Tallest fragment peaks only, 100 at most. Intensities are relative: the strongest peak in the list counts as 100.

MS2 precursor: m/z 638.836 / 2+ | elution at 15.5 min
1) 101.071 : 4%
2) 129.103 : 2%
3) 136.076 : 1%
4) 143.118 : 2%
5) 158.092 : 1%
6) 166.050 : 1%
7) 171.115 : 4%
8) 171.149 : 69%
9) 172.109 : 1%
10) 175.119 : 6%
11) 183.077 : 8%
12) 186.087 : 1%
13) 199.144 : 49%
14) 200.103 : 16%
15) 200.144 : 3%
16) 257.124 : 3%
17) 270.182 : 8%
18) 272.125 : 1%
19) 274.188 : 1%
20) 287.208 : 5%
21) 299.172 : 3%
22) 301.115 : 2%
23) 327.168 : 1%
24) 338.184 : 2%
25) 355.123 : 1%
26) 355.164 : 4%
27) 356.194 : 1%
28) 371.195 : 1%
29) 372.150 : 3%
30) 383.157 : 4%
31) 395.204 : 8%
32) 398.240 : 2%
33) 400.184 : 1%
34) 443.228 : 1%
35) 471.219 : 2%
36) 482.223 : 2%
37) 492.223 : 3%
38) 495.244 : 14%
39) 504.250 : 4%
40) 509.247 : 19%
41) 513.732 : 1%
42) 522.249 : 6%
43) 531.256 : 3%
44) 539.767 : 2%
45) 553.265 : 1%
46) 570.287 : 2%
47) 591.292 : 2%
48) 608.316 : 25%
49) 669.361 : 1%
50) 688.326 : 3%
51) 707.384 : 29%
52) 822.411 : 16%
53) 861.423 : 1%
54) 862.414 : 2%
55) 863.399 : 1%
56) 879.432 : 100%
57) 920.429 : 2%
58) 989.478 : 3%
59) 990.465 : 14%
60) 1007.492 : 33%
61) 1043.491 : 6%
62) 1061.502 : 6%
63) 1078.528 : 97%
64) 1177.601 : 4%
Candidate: VVAQGDVVNGYR (confidence 0.99)
Calculated mass: 1275.6571 Da
Backbone bonds with an ion: 11 of 11
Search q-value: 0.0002
Measured neutral mass: 1275.657 Da
Residues the ladder does not order: none
Annotated peaks:
* 175.119 = y(1)
* 338.184 = y(2)
* 395.204 = y(3)
* 509.247 = y(4)
* 608.316 = y(5)
* 707.384 = y(6)
* 822.411 = y(7)
* 879.432 = y(8)
* 1007.492 = y(9)
* 504.250 = y(9)^2
* 1078.528 = y(10)
* 539.767 = y(10)^2
* 1177.601 = y(11)
* 199.144 = b(2)
* 270.182 = b(3)
* 398.240 = b(4)
* 570.287 = b(6)
* 669.361 = b(7)
* 158.092 = y(1)-NH3
* 492.223 = y(4)-NH3
* 591.292 = y(5)-NH3
* 861.423 = y(8)-H2O
* 862.414 = y(8)-NH3
* 989.478 = y(9)-H2O
* 990.465 = y(9)-NH3
* 495.244 = y(9)-H2O^2
* 1061.502 = y(10)-NH3
* 531.256 = y(10)-NH3^2
* 553.265 = b(6)-NH3
* 171.149 = a(2)
* 143.118 = int. VA-CO
* 171.115 = int. VA
* 172.109 = int. AQ-CO
* 186.087 = int. QG
* 200.103 = int. AQ
* 257.124 = int. AQG
* 272.125 = int. GDV
* 299.172 = int. VAQ
* 301.115 = int. QGD
* 356.194 = int. VAQG
* 371.195 = int. GDVV
* 372.150 = int. AQGD
* 400.184 = int. QGDV
* 101.071 = imm(Q)
* 136.076 = imm(Y)

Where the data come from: The sample was sourced from Vibrio cholerae O1 biovar El Tor str. N16961. Conditions of this sample: strain: N16961; material: membrane fraction; fraction: gel band 10. The protease used was trypsin. The instrument in this experiment was Orbitrap Fusion Lumos.